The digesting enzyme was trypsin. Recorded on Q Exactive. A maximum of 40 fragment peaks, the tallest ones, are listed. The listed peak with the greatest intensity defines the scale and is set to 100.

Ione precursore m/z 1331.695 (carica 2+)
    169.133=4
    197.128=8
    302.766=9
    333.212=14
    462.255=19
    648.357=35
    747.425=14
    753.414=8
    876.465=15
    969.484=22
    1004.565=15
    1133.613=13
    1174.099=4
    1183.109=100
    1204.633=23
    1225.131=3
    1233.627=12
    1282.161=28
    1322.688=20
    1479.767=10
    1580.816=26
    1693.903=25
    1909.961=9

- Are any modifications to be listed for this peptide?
  No modification to report.

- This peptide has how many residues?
  Its length is 25 residues.

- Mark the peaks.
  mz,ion
333.212,y(3)
462.255,y(4)
648.357,y(6)
747.425,y(7)
876.465,y(8)
1004.565,y(9)
1133.613,y(10)
1204.633,y(11)
1479.767,y(13)
1580.816,y(14)
1693.903,y(15)
1909.961,y(17)
1183.109,y(22)^2+
1233.627,y(23)^2+
1282.161,y(24)^2+
197.128,b(2)
753.414,b(8)
969.484,b(10)
1174.099,y(22)-H2O^2+
1225.131,y(23)-NH3^2+
169.133,a(2)
1322.688,parent-H2O^2+

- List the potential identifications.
  1. VPTPTGSLTDLTFQAEKEVSVESVK - almost certain

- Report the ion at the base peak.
  Peak at m/z 1183.109, assigned y(22)^2+: the last 22 residues (PTGSLTDLTFQAEKEVSVESVK), charge 2+.

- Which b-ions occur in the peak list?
  b2, b8 and b10.

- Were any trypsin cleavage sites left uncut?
  1 missed: after K17.

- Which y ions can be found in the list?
  y3, y4, y6, y7, y8, y9, y10, y11, y13, y14, y15, y17, y22, y23 and y24.